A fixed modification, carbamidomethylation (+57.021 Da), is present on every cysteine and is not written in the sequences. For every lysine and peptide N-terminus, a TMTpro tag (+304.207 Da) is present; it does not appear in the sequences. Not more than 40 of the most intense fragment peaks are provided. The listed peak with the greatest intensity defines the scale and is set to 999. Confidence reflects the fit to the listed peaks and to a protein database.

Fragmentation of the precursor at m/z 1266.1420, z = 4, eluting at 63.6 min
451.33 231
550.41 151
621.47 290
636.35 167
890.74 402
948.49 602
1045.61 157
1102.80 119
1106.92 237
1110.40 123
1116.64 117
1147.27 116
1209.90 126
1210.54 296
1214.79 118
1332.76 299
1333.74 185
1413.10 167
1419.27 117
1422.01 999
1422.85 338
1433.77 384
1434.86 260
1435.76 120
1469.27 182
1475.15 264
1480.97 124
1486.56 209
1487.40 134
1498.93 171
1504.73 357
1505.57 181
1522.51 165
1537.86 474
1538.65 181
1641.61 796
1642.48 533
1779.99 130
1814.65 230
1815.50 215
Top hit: APYPALQASETPEETEAEPESTSEKPSDVNTEETSVAVK as its M+1 isotope (prob. 0.85)
Modified residues: only the fixed ones
Calculated mass: 5059.5343 Da
Source protein: Triacylglycerol hydrolase DDHD2 (DDHD2, O94830)
Residues: 604-642
Taxon: Homo sapiens
Observed mass: 5060.539 Da (M+1 peak)
Annotation: 1422.01 y21++, 1641.61 b25++, 948.49 y21+++, 890.74 y14++, 1433.77 b11, 1332.76 b10, 621.47 y3, 1434.86 b11 M+1, 1106.92 y15++, 451.33 y1, 1814.65 y28++, 1486.56 y22++, 1333.74 b10 M+1, 636.35 b3, 1045.61 b7, 550.41 y2, 1779.99 y14, 1209.90 y28+++, 1480.97 y11, 1116.64 b8

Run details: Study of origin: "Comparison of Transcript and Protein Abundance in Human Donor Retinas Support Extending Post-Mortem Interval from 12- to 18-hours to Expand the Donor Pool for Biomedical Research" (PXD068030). Organism of origin: Homo sapiens. The digest was prepared with trypsin. The spectra come from Orbitrap Eclipse, and fragmentation was by CID. The fragment scans are low resolution (about ±0.5 m/z).